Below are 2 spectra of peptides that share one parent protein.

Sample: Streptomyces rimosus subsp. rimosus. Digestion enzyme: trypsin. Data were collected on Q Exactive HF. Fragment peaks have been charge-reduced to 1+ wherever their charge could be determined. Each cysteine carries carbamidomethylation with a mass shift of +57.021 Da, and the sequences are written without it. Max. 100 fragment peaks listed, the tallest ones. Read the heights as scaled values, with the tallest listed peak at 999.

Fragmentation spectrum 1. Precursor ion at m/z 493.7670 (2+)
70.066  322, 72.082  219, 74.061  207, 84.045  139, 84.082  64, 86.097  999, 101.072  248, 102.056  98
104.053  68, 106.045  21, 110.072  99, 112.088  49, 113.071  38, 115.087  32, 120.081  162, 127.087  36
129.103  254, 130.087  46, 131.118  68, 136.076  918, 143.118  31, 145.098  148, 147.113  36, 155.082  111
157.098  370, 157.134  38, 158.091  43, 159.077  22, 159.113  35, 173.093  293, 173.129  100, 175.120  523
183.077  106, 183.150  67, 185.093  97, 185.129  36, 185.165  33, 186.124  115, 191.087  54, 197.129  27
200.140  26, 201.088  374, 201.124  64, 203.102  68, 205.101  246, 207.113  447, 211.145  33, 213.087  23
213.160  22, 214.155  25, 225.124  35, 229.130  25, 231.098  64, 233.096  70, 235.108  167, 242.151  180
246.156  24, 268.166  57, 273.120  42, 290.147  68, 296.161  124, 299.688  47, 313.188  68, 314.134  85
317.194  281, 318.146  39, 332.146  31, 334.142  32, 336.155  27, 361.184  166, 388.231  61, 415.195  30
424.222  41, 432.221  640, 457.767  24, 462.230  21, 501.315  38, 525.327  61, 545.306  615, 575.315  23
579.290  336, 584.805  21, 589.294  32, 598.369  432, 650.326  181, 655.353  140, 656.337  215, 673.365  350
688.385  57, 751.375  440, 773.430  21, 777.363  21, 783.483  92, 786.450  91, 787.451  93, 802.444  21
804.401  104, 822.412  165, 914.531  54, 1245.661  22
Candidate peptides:
#1 EALQLAADR (confidence 99%)
Marked peaks:
  86.097 immonium L/I
  432.221 y4
  545.306 y5
  175.120 y1
  201.088 b2
  673.365 y6
  173.093 a2
  101.072 immonium Q
  656.337 y6-NH3
  361.184 y3
  655.353 y6-H2O
  84.045 immonium E-H2O
  296.161 b3-H2O
  183.077 b2-H2O
  102.056 a1
  787.451 y7 isotope
  786.450 y7
  313.188 int. ALQ
  290.147 y2
  112.088 immonium R-NH3
  158.091 y1-NH3
  273.120 y2-NH3
  424.222 b4-H2O
  415.195 y4-NH3

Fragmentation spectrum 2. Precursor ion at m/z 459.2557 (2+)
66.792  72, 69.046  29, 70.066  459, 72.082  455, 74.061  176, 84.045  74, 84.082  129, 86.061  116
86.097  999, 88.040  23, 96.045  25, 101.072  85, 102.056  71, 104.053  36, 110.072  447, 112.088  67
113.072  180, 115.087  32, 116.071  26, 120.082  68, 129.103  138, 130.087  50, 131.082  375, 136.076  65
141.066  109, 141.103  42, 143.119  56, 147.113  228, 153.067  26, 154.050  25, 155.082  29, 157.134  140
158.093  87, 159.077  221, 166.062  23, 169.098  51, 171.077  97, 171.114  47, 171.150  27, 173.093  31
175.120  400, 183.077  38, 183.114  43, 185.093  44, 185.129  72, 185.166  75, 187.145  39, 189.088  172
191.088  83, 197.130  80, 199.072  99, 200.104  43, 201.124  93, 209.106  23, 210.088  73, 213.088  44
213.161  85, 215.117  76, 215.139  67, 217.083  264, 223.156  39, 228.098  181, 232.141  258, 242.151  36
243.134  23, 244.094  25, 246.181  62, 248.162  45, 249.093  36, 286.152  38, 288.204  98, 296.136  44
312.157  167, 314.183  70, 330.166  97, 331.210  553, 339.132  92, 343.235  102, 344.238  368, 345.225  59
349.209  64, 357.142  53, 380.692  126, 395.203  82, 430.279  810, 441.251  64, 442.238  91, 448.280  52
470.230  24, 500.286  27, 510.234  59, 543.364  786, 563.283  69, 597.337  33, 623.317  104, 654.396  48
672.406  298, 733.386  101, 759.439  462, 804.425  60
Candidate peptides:
#1 GTSELVVGR (confidence 99%)
Marked peaks:
  86.097 immonium L/I
  430.279 y4
  543.364 y5
  331.210 y3
  759.439 y7
  72.082 immonium V
  175.120 y1
  131.082 a2
  672.406 y6
  217.083 int. SE
  232.141 y2
  159.077 b2
  228.098 b3-H2O
  74.061 immonium T
  189.088 int. TS
  312.157 int. SEL-H2O
  141.066 b2-H2O
  199.072 int. SE-H2O
  171.077 int. TS-H2O
  330.166 int. SEL
  158.093 y1-NH3
  213.161 int. LV
  215.117 y2-NH3
  185.166 int. LV-CO
  84.045 immonium E-H2O
  102.056 immonium E
  314.183 y3-NH3
  112.088 immonium R-NH3
  215.139 int. EL-CO
  357.142 b4-H2O
  654.396 y6-H2O
  470.230 b5-H2O
  243.134 int. EL

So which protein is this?
TrmH family tRNA/rRNA methyltransferase (SRIMR7_16350, A0ABY3Z2I3).

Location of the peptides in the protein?
GTSELVVGR (72-80), EALQLAADR (110-118).

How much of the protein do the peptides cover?
That is 18 of 317 residues, so 6%.